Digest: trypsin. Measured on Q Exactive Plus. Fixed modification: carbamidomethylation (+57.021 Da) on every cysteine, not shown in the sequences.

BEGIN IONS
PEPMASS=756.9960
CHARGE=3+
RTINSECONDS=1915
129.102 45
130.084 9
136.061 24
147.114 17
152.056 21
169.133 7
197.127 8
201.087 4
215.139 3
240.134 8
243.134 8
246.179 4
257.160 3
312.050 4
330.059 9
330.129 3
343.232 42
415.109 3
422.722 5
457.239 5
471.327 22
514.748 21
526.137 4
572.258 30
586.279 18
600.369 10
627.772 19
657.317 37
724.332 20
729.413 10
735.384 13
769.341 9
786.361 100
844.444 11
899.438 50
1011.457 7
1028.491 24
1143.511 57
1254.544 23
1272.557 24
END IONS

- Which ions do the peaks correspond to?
  147.114,y1
246.179,y2
343.232,y3
471.327,y4
600.369,y5
729.413,y6
844.444,y7
422.722,y7^2
257.160,b3
457.239,b5
586.279,b6
657.317,b7
786.361,b8
899.438,b9
1028.491,b10
514.748,b10^2
1143.511,b11
572.258,b11^2
129.102,y1-18
1272.557,y11-98
240.134,b3-17
769.341,b8-17
1011.457,b10-17
724.332,p-98^3
169.133,PV-28 internal
197.127,PV internal
201.087,AE internal
215.139,EL-28 internal
243.134,EL internal
330.129,AEE internal

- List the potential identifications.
  KGAAEEAELEDS[Phospho]DDEEKPVK (99%)

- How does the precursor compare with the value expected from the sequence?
  theoretical_mz=756.9967; error=-0.9 ppm.

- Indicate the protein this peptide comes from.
  Tuftelin-interacting protein 11 (TFIP11, Q9UBB9), residues 87 to 106.